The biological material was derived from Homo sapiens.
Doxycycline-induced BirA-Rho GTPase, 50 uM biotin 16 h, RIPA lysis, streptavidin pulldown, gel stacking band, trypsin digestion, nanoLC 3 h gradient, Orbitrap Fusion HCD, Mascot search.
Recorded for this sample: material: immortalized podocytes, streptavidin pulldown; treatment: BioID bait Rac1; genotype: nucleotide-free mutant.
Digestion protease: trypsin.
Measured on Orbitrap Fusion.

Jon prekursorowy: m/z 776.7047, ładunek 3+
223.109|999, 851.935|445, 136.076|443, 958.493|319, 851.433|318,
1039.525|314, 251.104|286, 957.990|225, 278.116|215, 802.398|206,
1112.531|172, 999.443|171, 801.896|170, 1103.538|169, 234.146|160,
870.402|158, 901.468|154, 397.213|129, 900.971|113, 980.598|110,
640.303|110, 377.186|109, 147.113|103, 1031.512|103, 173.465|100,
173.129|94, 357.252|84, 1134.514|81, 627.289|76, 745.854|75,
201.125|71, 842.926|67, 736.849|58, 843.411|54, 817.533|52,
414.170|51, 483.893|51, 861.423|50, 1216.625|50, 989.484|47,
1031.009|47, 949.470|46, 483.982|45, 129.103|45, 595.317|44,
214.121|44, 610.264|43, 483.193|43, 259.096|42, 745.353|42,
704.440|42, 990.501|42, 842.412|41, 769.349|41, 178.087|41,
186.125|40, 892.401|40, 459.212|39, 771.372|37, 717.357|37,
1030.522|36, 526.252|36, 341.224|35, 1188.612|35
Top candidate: SYYNVVLQNILETENEYSK and a sodium ion in place of a proton (+21.982 Da), position not fixed by the fragments (90%)
Source protein: Rho guanine nucleotide exchange factor 7 (ARHGEF7, Q14155); Location: 270-288; Species: Homo sapiens; Precursor neutral mass: 2327.092 Da
Annotated peaks:
mz,ion
223.109,a(2)+
851.935,y(14)++ iso1
136.076,imm(Y)
958.493,y(16)++ iso1
851.433,y(14)++
1039.525,y(17)++
251.104,b(2)+
957.990,y(16)++
278.116,YN internal
802.398,y(13)++ iso1
1112.531,y(18)-NH3++
801.896,y(13)++
234.146,y(2)+
870.402,y(7)+
901.468,y(15)++ iso1
397.213,y(3)+
900.971,y(15)++
640.303,y(5)+
377.186,YNV internal
147.113,y(1)+
1031.512,y(17)-NH3++ iso1
1134.514,y(9)+
627.289,b(5)+
745.854,y(12)++ iso1
842.926,y(14)-NH3++
736.849,y(12)-NH3++
414.170,b(3)+
1031.009,y(17)-NH3++
949.470,b(8)-H2O+
129.103,y(1)-H2O+
214.121,NV internal
610.264,b(5)-NH3+
745.353,y(12)++
842.412,y(14)-H2O++
769.349,y(6)+
186.125,NV-CO internal
1030.522,y(17)-H2O++
526.252,y(4)+
341.224,VLQ internal